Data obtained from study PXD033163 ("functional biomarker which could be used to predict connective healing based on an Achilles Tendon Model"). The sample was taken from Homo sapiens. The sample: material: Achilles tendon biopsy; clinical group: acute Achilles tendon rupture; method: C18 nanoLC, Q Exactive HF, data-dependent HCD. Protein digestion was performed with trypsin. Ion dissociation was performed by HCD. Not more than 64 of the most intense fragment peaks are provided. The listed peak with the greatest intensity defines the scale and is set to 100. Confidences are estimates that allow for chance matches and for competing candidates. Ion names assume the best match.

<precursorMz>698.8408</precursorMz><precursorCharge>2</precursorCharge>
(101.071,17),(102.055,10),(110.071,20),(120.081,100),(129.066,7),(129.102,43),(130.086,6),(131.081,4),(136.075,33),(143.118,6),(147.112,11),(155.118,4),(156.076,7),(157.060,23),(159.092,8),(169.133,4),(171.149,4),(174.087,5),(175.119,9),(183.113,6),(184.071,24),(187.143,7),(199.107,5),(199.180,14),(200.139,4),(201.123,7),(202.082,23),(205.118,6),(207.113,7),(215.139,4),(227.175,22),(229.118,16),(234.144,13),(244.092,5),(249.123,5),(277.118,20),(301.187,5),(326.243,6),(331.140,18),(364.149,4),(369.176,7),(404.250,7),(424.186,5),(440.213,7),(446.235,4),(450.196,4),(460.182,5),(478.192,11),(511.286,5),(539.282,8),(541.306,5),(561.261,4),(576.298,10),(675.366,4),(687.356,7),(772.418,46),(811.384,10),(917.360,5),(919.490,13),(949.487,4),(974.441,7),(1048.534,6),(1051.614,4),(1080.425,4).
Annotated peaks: 102.055 E immonium, 120.081 F immonium, 129.102 y1-H2O, 130.086 y1-NH3, 147.112 y1, 174.087 a2, 184.071 b2-H2O, 202.082 b2, 234.144 y2, 244.092 internal GDA, 249.123 internal FE-CO, 277.118 internal FE, 331.140 b3-H2O, 364.149 internal SFE, 369.176 internal PVGD, 404.250 y4, 424.186 internal FEF, 440.213 internal PVGDA, 450.196 a4, 460.182 b4-H2O, 478.192 b4, 539.282 internal PVGDAV, 576.298 y6, 675.366 y7, 772.418 y8, 919.490 y9, 1048.534 y10
First choice: (+57.02)-GSFEFPVGDAVSK
Match probability: 65%
Other candidates: -